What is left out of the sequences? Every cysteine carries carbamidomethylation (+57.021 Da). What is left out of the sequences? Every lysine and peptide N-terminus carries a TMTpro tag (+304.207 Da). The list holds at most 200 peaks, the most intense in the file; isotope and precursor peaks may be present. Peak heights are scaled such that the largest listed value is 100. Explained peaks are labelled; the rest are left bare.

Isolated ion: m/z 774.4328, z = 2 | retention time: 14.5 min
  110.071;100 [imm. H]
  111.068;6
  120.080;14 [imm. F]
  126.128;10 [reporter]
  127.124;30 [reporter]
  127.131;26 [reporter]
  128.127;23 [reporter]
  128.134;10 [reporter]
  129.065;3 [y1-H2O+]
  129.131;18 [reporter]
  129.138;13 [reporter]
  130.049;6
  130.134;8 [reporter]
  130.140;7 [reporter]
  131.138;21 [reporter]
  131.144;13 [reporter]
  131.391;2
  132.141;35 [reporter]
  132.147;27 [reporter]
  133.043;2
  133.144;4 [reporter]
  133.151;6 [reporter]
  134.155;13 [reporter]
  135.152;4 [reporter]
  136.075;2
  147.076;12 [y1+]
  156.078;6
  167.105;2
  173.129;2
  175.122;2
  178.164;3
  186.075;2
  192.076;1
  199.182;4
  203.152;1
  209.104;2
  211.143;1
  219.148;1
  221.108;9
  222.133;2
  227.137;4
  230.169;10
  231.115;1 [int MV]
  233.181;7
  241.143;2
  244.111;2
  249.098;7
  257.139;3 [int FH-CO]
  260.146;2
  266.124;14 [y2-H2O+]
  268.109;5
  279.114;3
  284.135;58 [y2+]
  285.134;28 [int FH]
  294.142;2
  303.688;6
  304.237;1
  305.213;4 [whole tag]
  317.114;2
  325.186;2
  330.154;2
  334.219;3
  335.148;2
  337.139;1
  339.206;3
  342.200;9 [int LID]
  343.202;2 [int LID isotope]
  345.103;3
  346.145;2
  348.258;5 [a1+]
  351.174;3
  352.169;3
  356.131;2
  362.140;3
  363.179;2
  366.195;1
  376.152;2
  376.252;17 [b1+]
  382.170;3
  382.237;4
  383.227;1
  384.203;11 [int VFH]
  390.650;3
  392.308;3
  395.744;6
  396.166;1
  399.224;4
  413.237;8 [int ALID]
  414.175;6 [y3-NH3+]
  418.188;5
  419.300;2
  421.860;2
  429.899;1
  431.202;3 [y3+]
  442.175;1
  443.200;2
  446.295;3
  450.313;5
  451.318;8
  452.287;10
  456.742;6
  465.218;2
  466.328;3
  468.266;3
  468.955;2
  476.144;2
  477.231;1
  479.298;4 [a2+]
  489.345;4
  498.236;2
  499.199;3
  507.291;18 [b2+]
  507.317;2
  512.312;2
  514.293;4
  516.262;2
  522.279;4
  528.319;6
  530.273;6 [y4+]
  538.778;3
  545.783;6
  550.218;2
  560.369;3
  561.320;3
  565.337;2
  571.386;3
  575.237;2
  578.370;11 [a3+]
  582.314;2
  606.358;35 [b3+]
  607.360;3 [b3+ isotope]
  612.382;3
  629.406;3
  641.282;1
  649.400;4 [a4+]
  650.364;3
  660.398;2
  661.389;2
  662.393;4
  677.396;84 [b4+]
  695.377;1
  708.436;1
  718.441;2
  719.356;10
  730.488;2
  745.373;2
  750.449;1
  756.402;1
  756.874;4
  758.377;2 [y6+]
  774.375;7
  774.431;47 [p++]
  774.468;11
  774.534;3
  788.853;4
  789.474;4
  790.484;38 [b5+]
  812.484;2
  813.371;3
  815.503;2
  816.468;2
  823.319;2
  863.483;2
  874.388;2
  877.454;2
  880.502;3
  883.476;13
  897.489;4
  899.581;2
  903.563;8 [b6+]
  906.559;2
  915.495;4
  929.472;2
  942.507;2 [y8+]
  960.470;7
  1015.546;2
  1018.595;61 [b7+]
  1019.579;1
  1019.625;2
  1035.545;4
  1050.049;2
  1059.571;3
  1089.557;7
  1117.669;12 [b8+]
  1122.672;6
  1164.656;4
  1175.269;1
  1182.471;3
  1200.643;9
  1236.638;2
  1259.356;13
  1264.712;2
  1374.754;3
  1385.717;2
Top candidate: AMVALIDVFHQ
How sure: 99%
Could also be: none
Formula: C65[13C]7H115N15[15N]2O18S
Share of listed intensity explained: 65%
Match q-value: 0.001
Organism: Homo sapiens
Neutral mass: 1546.851 Da
Peptide ends: one end was not made by the enzyme
Order taken from the database: none

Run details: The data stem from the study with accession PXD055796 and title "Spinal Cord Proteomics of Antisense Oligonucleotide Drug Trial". The sample analysed here came from Homo sapiens. Recorded for this sample: run type: fraction series; material: spinal cord tissue; extract: high-pH reversed-phase peptide fraction; fraction: 24. The sample was digested using trypsin. Instrument used: Orbitrap Astral. Fragmentation used: HCD.